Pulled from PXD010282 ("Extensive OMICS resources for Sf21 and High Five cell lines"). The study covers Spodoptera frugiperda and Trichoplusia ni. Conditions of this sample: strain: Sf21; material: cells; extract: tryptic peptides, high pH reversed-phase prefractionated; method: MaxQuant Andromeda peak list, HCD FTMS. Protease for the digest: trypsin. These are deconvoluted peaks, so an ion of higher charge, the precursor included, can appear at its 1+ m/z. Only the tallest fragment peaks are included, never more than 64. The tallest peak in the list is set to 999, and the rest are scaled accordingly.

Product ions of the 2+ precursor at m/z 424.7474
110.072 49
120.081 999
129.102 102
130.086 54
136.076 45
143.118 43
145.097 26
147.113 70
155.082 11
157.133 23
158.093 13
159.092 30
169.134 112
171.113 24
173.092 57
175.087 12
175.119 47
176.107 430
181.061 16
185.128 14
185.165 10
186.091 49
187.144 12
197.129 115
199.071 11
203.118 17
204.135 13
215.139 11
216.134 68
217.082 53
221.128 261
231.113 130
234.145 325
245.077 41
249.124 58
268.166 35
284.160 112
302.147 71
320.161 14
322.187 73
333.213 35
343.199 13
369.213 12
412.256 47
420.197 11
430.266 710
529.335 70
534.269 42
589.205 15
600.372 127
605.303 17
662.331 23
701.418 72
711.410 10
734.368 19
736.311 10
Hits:
#1 FTAVPVSK - 99%
Modifications: none
Monoisotopic mass: 847.4804 Da
Backbone bonds with an ion: 7 of 7
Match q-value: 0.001
Neutral mass: 847.480 Da
Residues the ladder does not order: none
Peak labels:
110.072 49 unassigned
120.081 999 F immonium
129.102 102 y1-H2O
130.086 54 y1-NH3
136.076 45 unassigned
143.118 43 internal-AV-CO
145.097 26 internal-TA-CO
147.113 70 y1
155.082 11 internal-TA-H2O
157.133 23 unassigned
158.093 13 unassigned
159.092 30 unassigned
169.134 112 internal-VP-CO
171.113 24 internal-AV
173.092 57 internal-TA
175.087 12 unassigned
175.119 47 unassigned
176.107 430 unassigned
181.061 16 unassigned
185.128 14 unassigned
185.165 10 unassigned
186.091 49 unassigned
187.144 12 unassigned
197.129 115 internal-VP
199.071 11 unassigned
203.118 17 unassigned
204.135 13 unassigned
215.139 11 unassigned
216.134 68 y2-H2O
217.082 53 unassigned
221.128 261 a2
231.113 130 b2-H2O
234.145 325 y2
245.077 41 unassigned
249.124 58 b2
268.166 35 internal-AVP
284.160 112 internal-PVS
302.147 71 b3-H2O
320.161 14 b3
322.187 73 unassigned
333.213 35 y3
343.199 13 unassigned
369.213 12 internal-TAVP
412.256 47 y4-H2O
420.197 11 unassigned
430.266 710 y4
529.335 70 y5
534.269 42 unassigned
589.205 15 unassigned
600.372 127 y6
605.303 17 unassigned
662.331 23 unassigned
701.418 72 y7
711.410 10 unassigned
734.368 19 unassigned
736.311 10 unassigned